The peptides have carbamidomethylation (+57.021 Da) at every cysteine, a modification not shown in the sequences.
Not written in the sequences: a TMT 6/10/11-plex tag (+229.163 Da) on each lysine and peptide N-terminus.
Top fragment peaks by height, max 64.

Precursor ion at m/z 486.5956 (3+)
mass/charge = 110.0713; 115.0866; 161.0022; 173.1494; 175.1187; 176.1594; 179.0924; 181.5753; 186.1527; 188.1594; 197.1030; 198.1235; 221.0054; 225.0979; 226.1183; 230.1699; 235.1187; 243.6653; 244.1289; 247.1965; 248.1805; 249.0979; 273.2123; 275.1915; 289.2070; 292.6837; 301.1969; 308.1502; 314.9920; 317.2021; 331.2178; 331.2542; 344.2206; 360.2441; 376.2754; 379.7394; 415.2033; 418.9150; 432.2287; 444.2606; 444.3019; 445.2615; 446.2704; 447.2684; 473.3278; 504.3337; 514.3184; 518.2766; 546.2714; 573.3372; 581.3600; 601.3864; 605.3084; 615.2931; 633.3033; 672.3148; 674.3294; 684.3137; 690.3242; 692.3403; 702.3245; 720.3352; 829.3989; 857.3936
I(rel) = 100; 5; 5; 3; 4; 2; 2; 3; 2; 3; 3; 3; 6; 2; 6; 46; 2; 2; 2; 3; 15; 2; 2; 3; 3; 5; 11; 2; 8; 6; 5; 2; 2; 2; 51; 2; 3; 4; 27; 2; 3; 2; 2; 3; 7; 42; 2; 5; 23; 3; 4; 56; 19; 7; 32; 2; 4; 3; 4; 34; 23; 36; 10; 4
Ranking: {"SDNSSHPQK": "secure"}
Modified residues: only the fixed ones
Formula: C55[13C]8H102N16[15N]2O21
Calculated mass: 1456.7676 Da
Error: -1.8 ppm
Share of listed intensity explained: 81%
Bonds covered: 8 of 8
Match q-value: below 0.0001
Explained peaks: imm. H at 110.0713 | y(3) at 601.3864 | y(1) at 376.2754 | cleaved tag at 230.1699 | y(2) at 504.3337 | b(5) at 720.3352 | a(5) at 692.3403 | b(4) at 633.3033 | b(2) at 432.2287 | b(3) at 546.2714 | b(5)-H2O at 702.3245 | a(4) at 605.3084 | y(3)++ at 301.1969 | a(6) at 829.3989 | b(4)-H2O at 615.2931 | b(1) at 317.2021 | PQ internal at 226.1183 | y(3)-NH3++ at 292.6837 | a(3) at 518.2766 | b(6) at 857.3936 | PQ-CO internal at 198.1235 | SH-CO internal at 197.1030 | a(1) at 289.2070 | HP internal at 235.1187 | SH internal at 225.0979

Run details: The origin of the sample is Mus musculus. Recorded for this sample: strain: C57BL/6J background; material: hippocampus; time: postnatal day 20; extract: total proteome (phospho-enrichment flow-through), high-pH reversed-phase fraction; tmt mix: 5 control and 5 Ndr1/2 double knockout hippocampi; fraction: high-pH fraction 4. Proteins were cut into peptides with trypsin. Data were collected with HCD fragmentation on Orbitrap Eclipse.